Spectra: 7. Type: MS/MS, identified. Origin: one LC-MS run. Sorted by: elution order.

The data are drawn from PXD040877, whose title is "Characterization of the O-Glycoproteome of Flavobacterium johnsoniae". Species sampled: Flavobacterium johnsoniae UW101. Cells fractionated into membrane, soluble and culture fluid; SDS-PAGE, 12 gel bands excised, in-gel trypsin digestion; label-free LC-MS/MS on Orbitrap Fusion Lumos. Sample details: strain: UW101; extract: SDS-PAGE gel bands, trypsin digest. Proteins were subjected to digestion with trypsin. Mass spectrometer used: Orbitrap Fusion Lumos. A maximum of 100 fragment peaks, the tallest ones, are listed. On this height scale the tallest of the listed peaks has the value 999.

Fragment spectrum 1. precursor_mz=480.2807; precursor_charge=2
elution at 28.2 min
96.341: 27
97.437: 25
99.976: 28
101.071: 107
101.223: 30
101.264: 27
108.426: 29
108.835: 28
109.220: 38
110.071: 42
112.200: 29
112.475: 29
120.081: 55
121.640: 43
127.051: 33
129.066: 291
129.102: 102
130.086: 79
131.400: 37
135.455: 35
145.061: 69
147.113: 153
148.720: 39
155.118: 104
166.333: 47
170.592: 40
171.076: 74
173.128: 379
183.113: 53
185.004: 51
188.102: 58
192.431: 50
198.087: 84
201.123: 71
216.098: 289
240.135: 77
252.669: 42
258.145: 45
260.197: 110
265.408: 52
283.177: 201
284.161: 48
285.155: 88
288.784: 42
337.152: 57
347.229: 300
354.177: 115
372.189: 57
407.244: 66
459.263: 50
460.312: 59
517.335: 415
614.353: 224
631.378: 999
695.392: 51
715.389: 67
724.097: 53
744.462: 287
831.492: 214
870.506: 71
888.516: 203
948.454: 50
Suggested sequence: AGSLNGLSLK
Probability correct: 0.99
Precursor error: +2.2 ppm
Ion assignments: 631.378 -> y6; 517.335 -> y5; 173.128 -> internal-SL-CO; 347.229 -> y3; 129.066 -> b2; 216.098 -> b3; 744.462 -> y7; 614.353 -> y6-NH3; 831.492 -> y8; 888.516 -> y9; 147.113 -> y1; 260.197 -> y2; 101.071 -> a2; 129.102 -> y1-H2O; 285.155 -> internal-LNG; 198.087 -> b3-H2O; 130.086 -> y1-NH3; 240.135 -> internal-GSL-H2O; 201.123 -> internal-SL; 870.506 -> y9-H2O; 145.061 -> internal-GS; 407.244 -> y8-H2O(2+); 460.312 -> y4; 188.102 -> a3; 372.189 -> internal-GSLN; 183.113 -> internal-SL-H2O; 258.145 -> internal-GSL; 127.051 -> internal-GS-H2O

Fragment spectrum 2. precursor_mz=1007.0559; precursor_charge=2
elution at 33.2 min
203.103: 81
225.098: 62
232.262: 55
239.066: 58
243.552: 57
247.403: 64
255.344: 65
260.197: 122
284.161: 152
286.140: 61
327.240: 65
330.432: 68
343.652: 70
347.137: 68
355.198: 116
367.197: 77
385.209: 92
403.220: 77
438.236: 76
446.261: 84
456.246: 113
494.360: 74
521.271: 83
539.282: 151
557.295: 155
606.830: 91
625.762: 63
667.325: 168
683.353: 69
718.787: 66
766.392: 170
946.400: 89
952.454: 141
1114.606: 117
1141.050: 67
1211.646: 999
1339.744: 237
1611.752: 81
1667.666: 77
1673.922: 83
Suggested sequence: TTVTATVKPPC(+57.02)VNVVGEIK
Probability correct: 0.90
Precursor error: -0.2 ppm
Ion assignments: 1211.646 -> y11; 1339.744 -> y12; 667.325 -> internal-PPC(+57.02)VNV; 557.295 -> b6-H2O; 284.161 -> b3-H2O; 260.197 -> y2; 456.246 -> b5-H2O; 385.209 -> b4-H2O; 446.261 -> y4; 203.103 -> b2; 403.220 -> b4; 286.140 -> internal-VGE

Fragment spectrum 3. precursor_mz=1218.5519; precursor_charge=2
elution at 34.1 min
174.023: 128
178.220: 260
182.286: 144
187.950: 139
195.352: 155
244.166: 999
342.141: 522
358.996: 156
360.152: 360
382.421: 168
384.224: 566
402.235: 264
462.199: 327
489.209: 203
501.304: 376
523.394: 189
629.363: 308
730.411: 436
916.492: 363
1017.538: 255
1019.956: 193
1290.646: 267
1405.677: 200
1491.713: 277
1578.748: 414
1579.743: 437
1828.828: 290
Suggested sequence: SGNTFTSYSSDNGTTWTQVGTPK
Probability correct: 0.99
Precursor error: +0.6 ppm
Ion assignments: 244.166 -> y2; 384.224 -> y4-H2O; 342.141 -> b4-H2O; 1579.743 -> y15 iso1; 730.411 -> y7; 1578.748 -> y15; 501.304 -> y5; 916.492 -> y8; 360.152 -> b4; 629.363 -> y6; 1828.828 -> y17; 1491.713 -> y14; 402.235 -> y4; 1017.538 -> y9; 489.209 -> b5-H2O

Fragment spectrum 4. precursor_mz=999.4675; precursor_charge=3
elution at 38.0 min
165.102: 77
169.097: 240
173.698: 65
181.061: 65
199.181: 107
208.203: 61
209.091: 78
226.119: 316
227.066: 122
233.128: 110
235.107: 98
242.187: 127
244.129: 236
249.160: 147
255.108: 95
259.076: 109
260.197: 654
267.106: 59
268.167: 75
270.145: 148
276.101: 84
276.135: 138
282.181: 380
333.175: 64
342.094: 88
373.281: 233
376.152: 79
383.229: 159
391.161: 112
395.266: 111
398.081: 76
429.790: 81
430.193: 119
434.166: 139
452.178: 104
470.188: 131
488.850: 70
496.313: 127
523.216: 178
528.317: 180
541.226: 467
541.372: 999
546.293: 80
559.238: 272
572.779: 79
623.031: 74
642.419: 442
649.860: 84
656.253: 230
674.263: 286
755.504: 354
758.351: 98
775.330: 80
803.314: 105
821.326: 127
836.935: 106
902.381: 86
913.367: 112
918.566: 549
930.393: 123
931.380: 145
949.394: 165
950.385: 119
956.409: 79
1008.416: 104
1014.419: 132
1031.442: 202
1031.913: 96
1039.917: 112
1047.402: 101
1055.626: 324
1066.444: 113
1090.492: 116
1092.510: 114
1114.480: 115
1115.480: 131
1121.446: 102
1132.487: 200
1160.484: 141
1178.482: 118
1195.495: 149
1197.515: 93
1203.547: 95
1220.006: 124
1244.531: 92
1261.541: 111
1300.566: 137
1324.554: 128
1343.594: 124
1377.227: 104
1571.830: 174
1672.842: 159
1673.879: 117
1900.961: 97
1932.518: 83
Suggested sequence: EDDKADFQM(+15.99)VETGTDNEHYITPALLK
Probability correct: 0.99
Precursor error: +1.7 ppm
Ion assignments: 541.372 -> y5; 260.197 -> y2; 918.566 -> y8; 541.226 -> b5-H2O; 642.419 -> y6; 282.181 -> internal-PAL; 755.504 -> y7; 1055.626 -> y9; 674.263 -> b6; 559.238 -> b5; 169.097 -> internal-PA; 244.129 -> internal-DK; 373.281 -> y3; 656.253 -> b6-H2O; 528.317 -> y9(2+); 949.394 -> b8; 383.229 -> internal-ITPA; 1672.842 -> y15; 1195.495 -> b10; 270.145 -> internal-TPA; 931.380 -> b8-H2O; 276.135 -> internal-FQ; 470.188 -> b4-H2O; 242.187 -> y2-H2O; 821.326 -> b7; 1220.006 -> b21-NH3(2+); 227.066 -> b2-H2O; 430.193 -> internal-DDKA; 1039.917 -> b18(2+); 391.161 -> internal-DFQ; 395.266 -> internal-PALL; 836.935 -> y15(2+); 803.314 -> b7-H2O; 1121.446 -> b19(2+); 1900.961 -> y17; 342.094 -> b3-H2O; 276.101 -> internal-QM(+15.99); 649.860 -> y11(2+); 376.152 -> internal-M(+15.99)VE

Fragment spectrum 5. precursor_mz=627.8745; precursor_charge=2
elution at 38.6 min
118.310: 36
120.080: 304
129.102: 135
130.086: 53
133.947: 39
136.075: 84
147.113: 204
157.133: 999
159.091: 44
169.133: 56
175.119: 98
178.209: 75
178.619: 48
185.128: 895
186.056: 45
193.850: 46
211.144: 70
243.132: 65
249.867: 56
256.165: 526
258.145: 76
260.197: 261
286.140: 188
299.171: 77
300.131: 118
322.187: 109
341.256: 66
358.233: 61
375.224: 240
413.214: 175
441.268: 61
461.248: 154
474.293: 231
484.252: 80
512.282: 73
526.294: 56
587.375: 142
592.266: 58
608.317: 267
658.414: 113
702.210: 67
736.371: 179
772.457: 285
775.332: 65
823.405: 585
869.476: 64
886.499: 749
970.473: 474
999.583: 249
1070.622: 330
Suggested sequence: ALAINNALVDLK
Probability correct: 0.99
Precursor error: +0.1 ppm
Ion assignments: 157.133 -> a2; 185.128 -> b2; 886.499 -> y8; 256.165 -> b3; 1070.622 -> y10; 772.457 -> y7; 260.197 -> y2; 999.583 -> y9; 375.224 -> y3; 474.293 -> y4; 147.113 -> y1; 413.214 -> internal-AINN; 587.375 -> y5; 129.102 -> y1-H2O; 300.131 -> internal-NNA; 658.414 -> y6; 299.171 -> internal-AIN; 869.476 -> y8-NH3; 441.268 -> internal-LVDL; 130.086 -> y1-NH3

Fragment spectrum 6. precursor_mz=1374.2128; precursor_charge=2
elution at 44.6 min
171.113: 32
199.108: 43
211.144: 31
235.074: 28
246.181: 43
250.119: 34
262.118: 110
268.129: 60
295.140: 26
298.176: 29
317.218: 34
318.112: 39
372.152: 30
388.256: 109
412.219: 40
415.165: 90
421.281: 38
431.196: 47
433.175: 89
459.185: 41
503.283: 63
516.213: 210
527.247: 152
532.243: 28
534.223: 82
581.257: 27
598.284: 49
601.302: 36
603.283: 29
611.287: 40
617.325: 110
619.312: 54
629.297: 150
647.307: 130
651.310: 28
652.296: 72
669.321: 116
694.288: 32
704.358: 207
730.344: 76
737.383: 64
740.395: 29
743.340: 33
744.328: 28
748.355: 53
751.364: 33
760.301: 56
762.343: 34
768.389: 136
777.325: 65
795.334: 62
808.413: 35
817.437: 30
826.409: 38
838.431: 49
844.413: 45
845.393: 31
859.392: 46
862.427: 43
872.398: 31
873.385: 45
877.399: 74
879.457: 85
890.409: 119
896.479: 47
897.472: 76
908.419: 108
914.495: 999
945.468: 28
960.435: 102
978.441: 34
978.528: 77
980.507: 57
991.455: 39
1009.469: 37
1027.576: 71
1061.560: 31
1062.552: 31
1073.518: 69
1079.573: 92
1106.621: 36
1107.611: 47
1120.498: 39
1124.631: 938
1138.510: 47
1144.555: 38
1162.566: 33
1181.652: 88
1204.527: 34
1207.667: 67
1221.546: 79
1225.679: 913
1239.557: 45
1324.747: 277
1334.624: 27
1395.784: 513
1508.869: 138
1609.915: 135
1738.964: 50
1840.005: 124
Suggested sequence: FNPTSM(+15.99)TITETIAVTPLPLSNDAAVK
Probability correct: 0.99
Precursor error: +0.4 ppm
Ion assignments: 914.495 -> y9; 1124.631 -> y11; 1225.679 -> y12; 1395.784 -> y14; 1324.747 -> y13; 704.358 -> y7; 527.247 -> internal-PLSND; 1508.869 -> y15; 1609.915 -> y16; 647.307 -> internal-PTSM(+15.99)TI; 1840.005 -> y18; 890.409 -> b8-H2O; 262.118 -> b2; 617.325 -> y6; 388.256 -> y4; 908.419 -> b8; 433.175 -> internal-PTSM(+15.99); 534.223 -> internal-PTSM(+15.99)T; 1221.546 -> b11-H2O; 897.472 -> y9-NH3; 1027.576 -> y10; 1207.667 -> y12-H2O; 777.325 -> b7-H2O; 503.283 -> y5; 795.334 -> b7; 1738.964 -> y17; 598.284 -> internal-PLSNDA; 896.479 -> y9-H2O; 1138.510 -> b10; 1107.611 -> y11-NH3; 1239.557 -> b11; 199.108 -> internal-PT; 246.181 -> y2; 412.219 -> internal-PLSN; 991.455 -> b9-H2O; 1120.498 -> b10-H2O; 421.281 -> internal-PLPL; 1009.469 -> b9; 1106.621 -> y11-H2O; 317.218 -> y3; 171.113 -> internal-AV; 694.288 -> b6; 211.144 -> internal-PL; 372.152 -> internal-NDAA; 817.437 -> y8; 298.176 -> internal-VTP; 235.074 -> internal-SM(+15.99); 945.468 -> b9-CH4SO; 1334.624 -> b12-H2O

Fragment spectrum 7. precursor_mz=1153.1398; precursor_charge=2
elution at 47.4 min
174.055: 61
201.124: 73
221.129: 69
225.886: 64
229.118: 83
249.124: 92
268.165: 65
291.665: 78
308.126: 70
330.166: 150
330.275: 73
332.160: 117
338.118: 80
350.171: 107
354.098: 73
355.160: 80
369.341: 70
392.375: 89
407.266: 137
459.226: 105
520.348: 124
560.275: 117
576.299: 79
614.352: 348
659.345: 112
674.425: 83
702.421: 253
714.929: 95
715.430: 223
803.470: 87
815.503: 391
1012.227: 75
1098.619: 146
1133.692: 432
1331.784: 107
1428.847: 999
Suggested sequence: TFTVEVEAPPTPPIVIPADALK
Probability correct: 0.90
Precursor error: +1.5 ppm
Ion assignments: 1428.847 -> y14; 1133.692 -> y11; 614.352 -> y6; 330.166 -> internal-TVE; 407.266 -> internal-PPIV; 520.348 -> internal-PPIVI; 332.160 -> b3-H2O; 560.275 -> b5-H2O; 659.345 -> b6-H2O; 1331.784 -> y13; 350.171 -> b3; 714.929 -> y14(2+); 249.124 -> b2; 229.118 -> internal-VE; 355.160 -> internal-PADA; 201.124 -> internal-TV; 221.129 -> a2